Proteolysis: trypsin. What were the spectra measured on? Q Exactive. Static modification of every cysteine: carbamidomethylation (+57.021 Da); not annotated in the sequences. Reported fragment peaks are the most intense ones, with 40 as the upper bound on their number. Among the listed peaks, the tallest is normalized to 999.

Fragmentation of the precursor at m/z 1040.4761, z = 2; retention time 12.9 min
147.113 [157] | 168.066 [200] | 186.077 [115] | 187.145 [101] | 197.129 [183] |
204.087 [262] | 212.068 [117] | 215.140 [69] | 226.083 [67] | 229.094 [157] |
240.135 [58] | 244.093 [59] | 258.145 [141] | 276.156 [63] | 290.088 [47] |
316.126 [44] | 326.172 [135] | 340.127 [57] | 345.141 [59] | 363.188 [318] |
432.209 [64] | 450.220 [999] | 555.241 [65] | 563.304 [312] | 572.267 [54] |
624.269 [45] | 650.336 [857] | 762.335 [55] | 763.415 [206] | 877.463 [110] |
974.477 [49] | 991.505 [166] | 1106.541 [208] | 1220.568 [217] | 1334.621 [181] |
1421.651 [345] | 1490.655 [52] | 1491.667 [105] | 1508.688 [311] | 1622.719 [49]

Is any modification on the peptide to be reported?
No, there is none to report.

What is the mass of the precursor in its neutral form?
That works out to 2078.938 Da: (m/z − 1.00728) × 2.

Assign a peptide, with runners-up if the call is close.
LTENNSSNNDNNLSISSEK
Estimated probability: 99%
Other contenders: n/a

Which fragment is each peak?
y1 +K (147.113) | y2 +E (276.156) | y3 +S (363.188) | y4 +S (450.220) | y5 +I (563.304) | y6 +S (650.336) | y7 +L (763.415) | y8 +N (877.463) | y9 +N (991.505) | y10 +D (1106.541) | y11 +N (1220.568) | y12 +N (1334.621) | y13 +S (1421.651) | y14 +S (1508.688) | y15 +N (1622.719) | b2 +LT (215.140) | b5 +ENN (572.267) | y2-H2O (258.145) | y4-H2O (432.209) | y9-NH3 (974.477) | y14-H2O (1490.655) | y14-NH3 (1491.667) | b2-H2O (197.129) | b3-H2O (326.172) | b5-NH3 (555.241) | a2 (187.145) | int(EN-H2O) (226.083) | int(NN) (229.094) | int(EN) (244.093) | int(NNS) (316.126) | int(TEN) (345.141)

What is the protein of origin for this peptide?
Kelch protein K10 (PF3D7_1022600, Q8IJH9), residues 249 to 267.

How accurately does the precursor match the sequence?
With a calculated m/z of 1040.4749, the error comes to +1.2 ppm.

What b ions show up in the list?
b2 and b5.

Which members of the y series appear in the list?
y1, y2, y3, y4, y5, y6, y7, y8, y9, y10, y11, y12, y13, y14 and y15.